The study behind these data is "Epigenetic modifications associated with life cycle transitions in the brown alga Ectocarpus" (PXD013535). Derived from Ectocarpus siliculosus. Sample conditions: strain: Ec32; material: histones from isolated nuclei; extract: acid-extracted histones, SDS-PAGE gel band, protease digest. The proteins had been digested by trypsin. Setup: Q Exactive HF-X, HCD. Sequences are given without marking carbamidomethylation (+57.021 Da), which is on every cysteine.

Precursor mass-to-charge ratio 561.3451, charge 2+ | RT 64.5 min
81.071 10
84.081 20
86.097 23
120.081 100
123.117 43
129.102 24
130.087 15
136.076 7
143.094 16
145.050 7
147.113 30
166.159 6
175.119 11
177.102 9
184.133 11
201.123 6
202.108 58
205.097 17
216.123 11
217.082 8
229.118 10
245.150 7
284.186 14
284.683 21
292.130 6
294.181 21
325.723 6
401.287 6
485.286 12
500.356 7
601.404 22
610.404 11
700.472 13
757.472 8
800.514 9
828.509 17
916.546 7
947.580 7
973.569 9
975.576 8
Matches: {"RIAVLGFAFK": "90%"}
Molecular formula: C55H88N14O11 | Calculated monoisotopic mass: 1120.6757 Da | Mass error: -0.0 ppm | Observed mass: 1120.676 Da | Order not shown by the fragments: R1-G6
Ion assignments:
81.071 10 unknown
84.081 20 Imm-K-NH3
86.097 23 Imm-L/I
120.081 100 Imm-F
123.117 43 unknown
129.102 24 y1-H2O
130.087 15 y1-NH3
136.076 7 unknown
143.094 16 unknown
145.050 7 unknown
147.113 30 y1
166.159 6 unknown
175.119 11 unknown
177.102 9 unknown
184.133 11 unknown
201.123 6 unknown
202.108 58 unknown
205.097 17 unknown
216.123 11 unknown
217.082 8 unknown
229.118 10 unknown
245.150 7 unknown
284.186 14 unknown
284.683 21 unknown
292.130 6 unknown
294.181 21 y2
325.723 6 unknown
401.287 6 unknown
485.286 12 unknown
500.356 7 unknown
601.404 22 unknown
610.404 11 b6
700.472 13 unknown
757.472 8 b7
800.514 9 a8
828.509 17 b8
916.546 7 unknown
947.580 7 a9
973.569 9 unknown
975.576 8 b9
Likely interfering peptide: FGSEVTVLIR/2 at m/z 560.82, with 175.119 y1, 205.097 b2, 292.130 b3, 401.287 y3, 500.356 y4, 601.404 y5, 700.472 y6, 916.546 y8, 973.569 y9